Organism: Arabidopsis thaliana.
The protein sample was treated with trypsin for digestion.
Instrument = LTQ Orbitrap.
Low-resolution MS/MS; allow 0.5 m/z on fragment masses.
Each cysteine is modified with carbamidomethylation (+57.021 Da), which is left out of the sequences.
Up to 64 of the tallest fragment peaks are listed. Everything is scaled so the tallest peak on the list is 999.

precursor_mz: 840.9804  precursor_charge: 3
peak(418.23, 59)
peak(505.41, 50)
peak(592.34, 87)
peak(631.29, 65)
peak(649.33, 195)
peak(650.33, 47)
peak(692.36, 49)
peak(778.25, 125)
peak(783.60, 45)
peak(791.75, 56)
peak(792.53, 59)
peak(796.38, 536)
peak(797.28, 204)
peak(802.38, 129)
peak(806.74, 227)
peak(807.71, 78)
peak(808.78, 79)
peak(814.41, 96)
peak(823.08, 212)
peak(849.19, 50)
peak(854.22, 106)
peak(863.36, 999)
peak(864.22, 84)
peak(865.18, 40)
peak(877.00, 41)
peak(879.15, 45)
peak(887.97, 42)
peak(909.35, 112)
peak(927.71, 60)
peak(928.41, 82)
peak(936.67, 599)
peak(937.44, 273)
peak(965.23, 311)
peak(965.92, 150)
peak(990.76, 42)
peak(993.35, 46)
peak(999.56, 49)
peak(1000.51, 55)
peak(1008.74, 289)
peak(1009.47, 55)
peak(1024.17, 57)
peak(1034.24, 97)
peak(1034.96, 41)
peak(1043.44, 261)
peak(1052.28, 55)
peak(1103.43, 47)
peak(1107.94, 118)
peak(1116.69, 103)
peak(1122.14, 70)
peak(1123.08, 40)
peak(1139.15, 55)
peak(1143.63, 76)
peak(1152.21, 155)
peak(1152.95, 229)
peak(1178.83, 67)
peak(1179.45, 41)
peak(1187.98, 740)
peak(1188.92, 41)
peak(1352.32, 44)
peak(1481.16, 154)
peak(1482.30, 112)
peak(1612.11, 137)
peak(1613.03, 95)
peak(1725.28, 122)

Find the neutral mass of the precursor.
With 1.00728 as the proton mass, (m/z − 1.00728) × 3 = 2519.919 Da.

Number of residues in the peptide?
Peptide length = 22 residues.

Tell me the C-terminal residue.
Residue: lysine (K).

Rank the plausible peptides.
* VDGS[+79.9663]ES[+79.9663]EEETEEMIFGSSEAAK (0.98)

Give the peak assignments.
418.23 y4+ | 592.34 y6+ | 631.29 y7-H2O+ | 649.33 y7+ | 650.33 y7+ isotope | 692.36 b12-H3PO4++ | 778.25 y8-H2O+ | 796.38 y8+ | 797.28 y8+ isotope | 806.74 b13++ | 814.41 b14-H3PO4++ | 854.22 b14-H2O++ | 863.36 b14++ | 887.97 b15-H3PO4++ | 909.35 y9+ | 927.71 b15-H2O++ | 936.67 b15++ | 965.23 b16++ | 1008.74 b17++ | 1024.17 b9-H3PO4+ | 1043.44 b18-H2O++ | 1052.28 b18++ | 1103.43 b20-H3PO4++ | 1107.94 b19-H2O++ | 1122.14 b9+ | 1123.08 b9+ isotope | 1152.21 b20++ | 1178.83 b21-H2O++ | 1187.98 b21++ | 1352.32 b11+ | 1481.16 b12+ | 1482.30 b12+ isotope | 1612.11 b13+ | 1613.03 b13+ isotope | 1725.28 b14+

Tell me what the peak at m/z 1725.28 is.
It is b14+ at m/z 1725.28: the first 14 residues (VDGSESEEETEEMI), charge 1+.

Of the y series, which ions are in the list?
y4, y6, y7, y8 and y9.

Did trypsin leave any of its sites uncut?
None present.